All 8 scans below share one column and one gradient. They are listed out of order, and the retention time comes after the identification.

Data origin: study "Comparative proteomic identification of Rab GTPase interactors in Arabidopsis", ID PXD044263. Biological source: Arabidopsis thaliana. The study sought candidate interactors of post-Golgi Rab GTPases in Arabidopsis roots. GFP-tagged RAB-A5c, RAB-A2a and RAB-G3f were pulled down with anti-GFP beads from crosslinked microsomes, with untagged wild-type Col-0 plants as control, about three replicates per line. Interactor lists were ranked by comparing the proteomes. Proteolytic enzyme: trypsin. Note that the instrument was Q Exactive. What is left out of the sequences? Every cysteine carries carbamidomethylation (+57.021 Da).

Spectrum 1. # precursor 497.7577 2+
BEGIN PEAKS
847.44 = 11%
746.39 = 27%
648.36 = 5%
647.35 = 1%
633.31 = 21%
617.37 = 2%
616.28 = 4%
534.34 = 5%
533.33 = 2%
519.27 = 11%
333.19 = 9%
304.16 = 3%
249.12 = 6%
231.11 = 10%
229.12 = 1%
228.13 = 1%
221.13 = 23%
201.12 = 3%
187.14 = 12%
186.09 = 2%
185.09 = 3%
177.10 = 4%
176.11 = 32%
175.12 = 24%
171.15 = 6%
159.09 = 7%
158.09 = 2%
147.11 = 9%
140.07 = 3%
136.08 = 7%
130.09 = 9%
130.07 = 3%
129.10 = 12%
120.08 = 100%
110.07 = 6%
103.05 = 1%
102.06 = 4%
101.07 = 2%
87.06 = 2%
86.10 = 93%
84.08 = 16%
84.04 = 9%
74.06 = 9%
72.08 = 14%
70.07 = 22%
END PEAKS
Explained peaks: y1 +R = 175.12, y3 +GT = 333.19, y4 +W = 519.27, y5 +N = 633.31, y6 +L = 746.39, y7 +T = 847.44, b2 +FT = 249.12, y1-NH3 = 158.09, y5-NH3 = 616.28, b2-H2O = 231.11, a2 = 221.13, LN internal = 228.13, imm T = 74.06, imm L/I = 86.10, imm N = 87.06, imm F = 120.08, imm W = 159.09
Assignment: FTLNWGTR (prob. 99%)
Retention time: 59.1 min

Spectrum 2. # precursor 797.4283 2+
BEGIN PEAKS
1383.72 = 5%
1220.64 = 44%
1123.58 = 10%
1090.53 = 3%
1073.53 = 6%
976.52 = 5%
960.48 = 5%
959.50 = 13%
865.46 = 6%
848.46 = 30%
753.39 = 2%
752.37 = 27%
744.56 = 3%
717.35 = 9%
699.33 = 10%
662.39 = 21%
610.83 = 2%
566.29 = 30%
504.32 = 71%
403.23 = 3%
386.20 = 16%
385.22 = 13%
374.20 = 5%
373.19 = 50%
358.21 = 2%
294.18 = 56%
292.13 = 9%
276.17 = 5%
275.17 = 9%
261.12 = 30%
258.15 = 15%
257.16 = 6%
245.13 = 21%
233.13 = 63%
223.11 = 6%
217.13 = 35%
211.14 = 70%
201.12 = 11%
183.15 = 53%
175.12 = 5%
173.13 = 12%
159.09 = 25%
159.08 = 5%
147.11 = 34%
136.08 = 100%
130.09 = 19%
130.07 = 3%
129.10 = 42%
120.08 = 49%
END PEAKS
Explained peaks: y1 +K = 147.11, y2 +F = 294.18, y4 +PI = 504.32, y6 +GT = 662.39, y7 +W = 848.46, y8 +Q = 976.52, y9 +F = 1123.58, y10 +P = 1220.64, y10++ = 610.83, y11 +Y = 1383.72, b2 +IP = 211.14, b9 = 1090.53, y1-H2O = 129.10, y1-NH3 = 130.09, y2-H2O = 276.17, y8-NH3 = 959.50, a2 = 183.15, GT internal = 159.08, PF-CO internal = 217.13, PY-CO internal = 233.13, PF internal = 245.13, PY internal = 261.12, PIF internal = 358.21, PFQ internal = 373.19, imm F = 120.08, imm Y = 136.08, imm W = 159.09
Assignment: IPYPFQWGTPIFK (prob. 99%)
Retention time: 87.4 min

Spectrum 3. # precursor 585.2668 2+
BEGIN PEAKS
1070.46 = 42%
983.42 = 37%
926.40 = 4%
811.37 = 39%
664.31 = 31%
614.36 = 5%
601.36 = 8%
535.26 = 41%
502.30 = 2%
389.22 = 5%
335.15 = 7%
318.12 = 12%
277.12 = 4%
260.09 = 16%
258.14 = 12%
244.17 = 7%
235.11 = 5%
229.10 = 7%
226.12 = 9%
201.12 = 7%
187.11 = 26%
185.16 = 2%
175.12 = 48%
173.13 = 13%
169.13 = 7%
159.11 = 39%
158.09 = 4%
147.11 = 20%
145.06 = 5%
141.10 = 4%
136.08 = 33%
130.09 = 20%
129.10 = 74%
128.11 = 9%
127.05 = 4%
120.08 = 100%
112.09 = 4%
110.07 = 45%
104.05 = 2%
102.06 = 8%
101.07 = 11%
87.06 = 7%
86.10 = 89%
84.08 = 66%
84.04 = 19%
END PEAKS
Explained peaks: y1 +R = 175.12, y2 +C = 335.15, y4 +SI = 535.26, y5 +E = 664.31, y6 +F = 811.37, y7 +D = 926.40, y8 +G = 983.42, y9 +S = 1070.46, b2 +VS = 187.11, y1-NH3 = 158.09, y2-NH3 = 318.12, b3-H2O = 226.12, a2 = 159.11, SG-H2O internal = 127.05, SG internal = 145.06, SI-CO internal = 173.13, SI internal = 201.12, SGD internal = 260.09, FE internal = 277.12, imm E-H2O = 84.04, imm L/I = 86.10, imm E = 102.06, imm R-NH3 = 112.09, imm F = 120.08
Assignment: VSGDFESICR (prob. 99%)
Retention time: 42.2 min

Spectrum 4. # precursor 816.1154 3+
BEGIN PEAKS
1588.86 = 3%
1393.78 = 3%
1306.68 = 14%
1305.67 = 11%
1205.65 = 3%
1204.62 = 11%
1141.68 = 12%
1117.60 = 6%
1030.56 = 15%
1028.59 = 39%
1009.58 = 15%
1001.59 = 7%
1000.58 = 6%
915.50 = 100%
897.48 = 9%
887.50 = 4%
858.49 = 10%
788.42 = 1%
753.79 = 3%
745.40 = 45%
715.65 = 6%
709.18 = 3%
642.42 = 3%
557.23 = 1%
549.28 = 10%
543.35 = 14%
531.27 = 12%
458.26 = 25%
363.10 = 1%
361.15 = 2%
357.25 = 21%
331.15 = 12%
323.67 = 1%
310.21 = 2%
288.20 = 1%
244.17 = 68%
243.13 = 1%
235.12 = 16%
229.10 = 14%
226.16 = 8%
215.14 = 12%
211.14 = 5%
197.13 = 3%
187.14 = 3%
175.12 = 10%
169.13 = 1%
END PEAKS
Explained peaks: y2 +PK = 244.17, y3 +L = 357.25, y5 +SV = 543.35, y6 +V = 642.42, y9 +DCL = 1030.56, y10 +S = 1117.60, y11 +S = 1204.62, y12 +T = 1305.67, y15 +GLL = 1588.86, b2 +HP = 235.12, b5 +NLS = 549.28, b6++ +P = 323.67, b7 +V = 745.40, b8 +L = 858.49, b9 +G = 915.50, b9++ = 458.26, b10 +L = 1028.59, b11 +L = 1141.68, y2-H2O = 226.16, b3-H2O = 331.15, b5-H2O = 531.27, b9-H2O = 897.48, PV-CO internal = 169.13, LT-CO internal = 187.14, PV internal = 197.13, LP internal = 211.14, LT internal = 215.14, PVL internal = 310.21, SDC internal = 363.10, y12 M+1 = 1306.68
Assignment: HPNLSPVLGLLTSSDCLVSVLPK (prob. 99%)
Retention time: 95.3 min

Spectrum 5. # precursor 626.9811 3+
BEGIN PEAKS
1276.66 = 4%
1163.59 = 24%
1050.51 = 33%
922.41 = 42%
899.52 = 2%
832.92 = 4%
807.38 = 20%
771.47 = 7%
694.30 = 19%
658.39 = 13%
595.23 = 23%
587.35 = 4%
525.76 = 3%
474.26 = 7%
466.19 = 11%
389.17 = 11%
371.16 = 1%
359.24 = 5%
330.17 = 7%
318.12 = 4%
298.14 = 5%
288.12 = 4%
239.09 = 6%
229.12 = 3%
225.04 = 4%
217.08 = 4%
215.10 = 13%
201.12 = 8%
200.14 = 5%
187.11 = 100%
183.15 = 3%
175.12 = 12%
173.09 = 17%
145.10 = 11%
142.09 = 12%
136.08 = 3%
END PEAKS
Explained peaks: y1 +R = 175.12, y3 +MC = 466.19, y4 +E = 595.23, y5 +V = 694.30, y6 +L = 807.38, y7 +D = 922.41, y8 +K = 1050.51, y8++ = 525.76, y9 +L = 1163.59, y10 +I = 1276.66, y14++ = 832.92, b2 +DV = 215.10, y2-NH3 = 318.12, b3-H2O = 298.14, a2 = 187.11, TA-CO internal = 145.10, TA internal = 173.09, VT internal = 201.12, TD internal = 217.08, DI internal = 229.12, ATD internal = 288.12, TDI internal = 330.17, TATD internal = 389.17
Assignment: DVTATDILKDLVEMCR (prob. 99%)
Another precursor seems to contribute: AKLPIKDVIQLALDLAR (3+), giving b2 = 200.14, y3 = 359.24, y5 = 587.35, y6 = 658.39, y7 = 771.47, y8 = 899.52
Retention time: 94.6 min

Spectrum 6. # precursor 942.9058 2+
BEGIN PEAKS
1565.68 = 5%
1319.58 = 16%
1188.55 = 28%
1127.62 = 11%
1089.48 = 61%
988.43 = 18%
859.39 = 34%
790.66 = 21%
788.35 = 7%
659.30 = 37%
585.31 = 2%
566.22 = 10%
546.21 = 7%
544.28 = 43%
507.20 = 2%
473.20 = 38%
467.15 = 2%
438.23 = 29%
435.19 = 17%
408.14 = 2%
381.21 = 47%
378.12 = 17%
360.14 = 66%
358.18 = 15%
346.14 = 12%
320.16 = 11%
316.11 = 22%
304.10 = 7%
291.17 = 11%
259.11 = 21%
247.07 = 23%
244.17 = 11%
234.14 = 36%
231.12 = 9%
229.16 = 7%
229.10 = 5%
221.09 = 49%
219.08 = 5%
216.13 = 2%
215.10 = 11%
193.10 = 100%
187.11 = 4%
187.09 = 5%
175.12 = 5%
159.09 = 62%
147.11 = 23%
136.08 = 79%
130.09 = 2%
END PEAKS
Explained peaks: y1 +K = 147.11, y2 +S = 234.14, y3 +F = 381.21, y4 +Y = 544.28, y5 +D = 659.30, y6 +E = 788.35, y7 +A = 859.39, y8 +E = 988.43, y9 +T = 1089.48, y10 +V = 1188.55, y11 +M = 1319.58, b2 +GY = 221.09, b3 +V = 320.16, b4 +D = 435.19, b5 +M = 566.22, y1-NH3 = 130.09, y2-H2O = 216.13, a2 = 193.10, VD-CO internal = 187.11, VD internal = 215.10, DM-CO internal = 219.08, MV internal = 231.12, DM internal = 247.07, AED internal = 316.11, VDM internal = 346.14, DMM internal = 378.12, imm Y = 136.08
Assignment: GYVDMMVTEAEDYFSK (prob. 99%)
Retention time: 94.6 min

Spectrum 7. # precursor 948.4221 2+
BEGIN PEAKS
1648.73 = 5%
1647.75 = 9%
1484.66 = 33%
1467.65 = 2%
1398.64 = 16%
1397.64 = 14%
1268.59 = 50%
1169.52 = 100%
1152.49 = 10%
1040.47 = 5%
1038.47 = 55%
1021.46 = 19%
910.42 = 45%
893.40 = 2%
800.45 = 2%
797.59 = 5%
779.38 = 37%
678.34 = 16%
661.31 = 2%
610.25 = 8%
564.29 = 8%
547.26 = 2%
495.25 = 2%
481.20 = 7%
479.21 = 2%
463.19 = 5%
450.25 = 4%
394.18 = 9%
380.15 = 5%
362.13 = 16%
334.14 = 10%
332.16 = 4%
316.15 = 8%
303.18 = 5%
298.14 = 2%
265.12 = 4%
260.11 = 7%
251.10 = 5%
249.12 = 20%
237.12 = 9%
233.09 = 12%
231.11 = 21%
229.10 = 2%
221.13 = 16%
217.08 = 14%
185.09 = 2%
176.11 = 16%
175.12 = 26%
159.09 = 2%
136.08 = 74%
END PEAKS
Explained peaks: y1 +R = 175.12, y2 +Q = 303.18, y3 +F = 450.25, y4 +N = 564.29, y5 +N = 678.34, y6 +T = 779.38, y7 +M = 910.42, y8 +Q = 1038.47, y9 +M = 1169.52, y10 +V = 1268.59, y11 +E = 1397.64, y12 +S = 1484.66, b2 +FT = 249.12, y4-NH3 = 547.26, y5-NH3 = 661.31, y7-NH3 = 893.40, y8-NH3 = 1021.46, y9-NH3 = 1152.49, b2-H2O = 231.11, b3-H2O = 394.18, b5-H2O = 610.25, a2 = 221.13, SE internal = 217.08, YS-H2O internal = 233.09, TY-CO internal = 237.12, YS internal = 251.10, MQ internal = 260.11, TY internal = 265.12, SEV-H2O internal = 298.14, SEV internal = 316.15, YSE-H2O internal = 362.13, YSE internal = 380.15, YSEV internal = 479.21, imm Y = 136.08, y11 M+1 = 1398.64
Assignment: FTYSEVMQMTNNFQR (prob. 99%)
Retention time: 73.9 min

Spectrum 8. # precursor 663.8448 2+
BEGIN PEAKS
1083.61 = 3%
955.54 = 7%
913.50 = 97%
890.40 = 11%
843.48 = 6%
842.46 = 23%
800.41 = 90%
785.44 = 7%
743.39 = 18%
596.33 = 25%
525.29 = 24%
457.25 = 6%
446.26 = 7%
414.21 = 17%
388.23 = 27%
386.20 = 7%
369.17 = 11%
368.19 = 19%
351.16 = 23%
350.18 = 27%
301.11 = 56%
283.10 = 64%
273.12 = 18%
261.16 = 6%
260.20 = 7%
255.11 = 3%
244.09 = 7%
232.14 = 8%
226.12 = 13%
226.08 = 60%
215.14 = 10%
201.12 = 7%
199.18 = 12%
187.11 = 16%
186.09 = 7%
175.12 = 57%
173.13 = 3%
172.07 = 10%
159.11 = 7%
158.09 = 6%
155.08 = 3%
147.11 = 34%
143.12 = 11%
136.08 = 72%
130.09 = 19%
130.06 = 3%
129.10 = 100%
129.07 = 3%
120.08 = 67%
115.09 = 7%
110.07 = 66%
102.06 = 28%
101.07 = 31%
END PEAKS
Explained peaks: y1 +R = 175.12, y2 +G = 232.14, y4 +GV = 388.23, y5 +H = 525.29, y6 +A = 596.33, y7 +F = 743.39, y8 +G = 800.41, y9 +L = 913.50, y9++ = 457.25, y11 +GI = 1083.61, b2 +EN = 244.09, b3 +G = 301.11, y1-NH3 = 158.09, b2-H2O = 226.08, b3-H2O = 283.10, a1 = 102.06, a3 = 273.12, NG internal = 172.07, imm H = 110.07, imm F = 120.08
Assignment: ENGILGFAHGVGR (prob. 90%)
Another precursor seems to contribute: VSGQLGPEIGELK (2+), giving y1 = 147.11, b2 = 187.11, y2 = 260.20, y4 = 446.26, y7 = 785.44, y8 = 842.46, y9 = 955.54
Retention time: 54.0 min